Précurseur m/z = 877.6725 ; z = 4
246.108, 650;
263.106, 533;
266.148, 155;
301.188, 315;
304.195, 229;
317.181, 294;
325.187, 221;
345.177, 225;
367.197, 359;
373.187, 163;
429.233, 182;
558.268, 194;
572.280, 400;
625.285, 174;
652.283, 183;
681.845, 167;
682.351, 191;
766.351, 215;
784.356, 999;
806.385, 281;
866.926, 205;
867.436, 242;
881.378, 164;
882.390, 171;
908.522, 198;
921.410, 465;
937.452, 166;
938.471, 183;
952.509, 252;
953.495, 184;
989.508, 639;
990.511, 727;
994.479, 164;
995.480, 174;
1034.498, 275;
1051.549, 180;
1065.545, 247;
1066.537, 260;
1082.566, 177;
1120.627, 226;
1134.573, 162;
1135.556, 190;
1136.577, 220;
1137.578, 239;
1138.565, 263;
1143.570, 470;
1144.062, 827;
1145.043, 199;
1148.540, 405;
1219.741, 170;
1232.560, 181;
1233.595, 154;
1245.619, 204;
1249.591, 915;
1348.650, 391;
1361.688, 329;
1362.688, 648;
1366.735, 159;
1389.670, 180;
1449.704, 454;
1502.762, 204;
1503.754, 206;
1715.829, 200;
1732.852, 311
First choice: AENSEYSVTGHYPLNLPSVTVTNLDTFC[+58.0055]HLK, probability 0.90
Modified residues: carboxymethylation on C28
Molecular formula: C155H235N39O52S
Calculated mass: 3506.6664 Da
Precursor error: -1.6 ppm
Matched intensity: 25%
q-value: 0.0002
Order not shown by the fragments: A1-L16, P17-V19, T26-F27, C28-K31
Fragment annotation:
- 1249.591: y10
- 921.410: y7
- 1449.704: y12
- 1148.540: y9
- 1348.650: y11
- 1732.852: y15
- 806.385: y6
- 1034.498: y8
- 345.177: internal SVTG
- 325.187: internal PLN
- 866.926: y15^2
- 1715.829: y15-17
- 558.268: y4
- 1232.560: y10-17

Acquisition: The study covers Callithrix jacchus and Mus musculus. Experimental condition: health: normal; time: adult; extract: postsynaptic density fraction. The digesting enzyme was trypsin. Mass spectrometer: Q Exactive HF-X. Fragmentation method: HCD.